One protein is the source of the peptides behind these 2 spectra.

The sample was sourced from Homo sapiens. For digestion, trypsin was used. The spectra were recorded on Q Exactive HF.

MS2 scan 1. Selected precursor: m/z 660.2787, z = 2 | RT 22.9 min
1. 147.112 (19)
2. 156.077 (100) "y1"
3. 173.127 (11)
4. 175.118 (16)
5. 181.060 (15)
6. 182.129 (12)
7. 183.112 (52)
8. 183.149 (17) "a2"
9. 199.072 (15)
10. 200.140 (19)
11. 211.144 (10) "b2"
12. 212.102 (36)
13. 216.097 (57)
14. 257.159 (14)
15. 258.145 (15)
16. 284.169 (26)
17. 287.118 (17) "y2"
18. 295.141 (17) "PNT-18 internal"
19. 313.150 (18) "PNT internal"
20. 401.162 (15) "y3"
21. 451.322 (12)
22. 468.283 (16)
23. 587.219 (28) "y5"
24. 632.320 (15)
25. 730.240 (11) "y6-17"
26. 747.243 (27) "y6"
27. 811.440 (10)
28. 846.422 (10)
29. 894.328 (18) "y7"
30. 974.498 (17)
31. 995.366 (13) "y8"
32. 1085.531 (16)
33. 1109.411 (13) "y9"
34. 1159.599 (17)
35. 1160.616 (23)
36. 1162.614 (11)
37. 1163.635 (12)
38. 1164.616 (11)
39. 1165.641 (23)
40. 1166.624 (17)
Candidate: LPNTFC(cam)GENMH [99%]

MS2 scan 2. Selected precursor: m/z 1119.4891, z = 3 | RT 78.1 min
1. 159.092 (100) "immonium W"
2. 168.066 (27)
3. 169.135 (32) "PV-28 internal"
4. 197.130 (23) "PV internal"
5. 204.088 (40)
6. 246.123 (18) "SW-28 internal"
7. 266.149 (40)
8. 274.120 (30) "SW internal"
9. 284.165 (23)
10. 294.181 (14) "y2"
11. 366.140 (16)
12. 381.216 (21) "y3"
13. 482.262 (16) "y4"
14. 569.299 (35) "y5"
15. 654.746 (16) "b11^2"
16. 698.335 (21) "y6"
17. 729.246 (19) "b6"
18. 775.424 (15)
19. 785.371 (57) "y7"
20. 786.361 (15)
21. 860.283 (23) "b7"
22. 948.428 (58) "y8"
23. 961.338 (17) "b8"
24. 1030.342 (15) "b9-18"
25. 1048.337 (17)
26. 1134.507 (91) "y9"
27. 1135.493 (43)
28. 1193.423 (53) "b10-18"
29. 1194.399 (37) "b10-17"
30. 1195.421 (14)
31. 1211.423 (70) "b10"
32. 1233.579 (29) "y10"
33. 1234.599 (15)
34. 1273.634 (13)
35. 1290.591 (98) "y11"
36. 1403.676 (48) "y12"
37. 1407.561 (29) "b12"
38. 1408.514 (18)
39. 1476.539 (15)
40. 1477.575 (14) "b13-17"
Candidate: C(cam)GENMHMTSYPVSWSSVIGVWYSESTSFK [99%]

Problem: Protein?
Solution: Cysteine-rich secretory protein 1 (CRISP1, P54107).

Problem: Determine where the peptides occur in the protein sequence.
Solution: LPNTFCGENMH (94-104), CGENMHMTSYPVSWSSVIGVWYSESTSFK (99-127).

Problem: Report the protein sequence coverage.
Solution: Of 249 residues, they cover 34 (14%).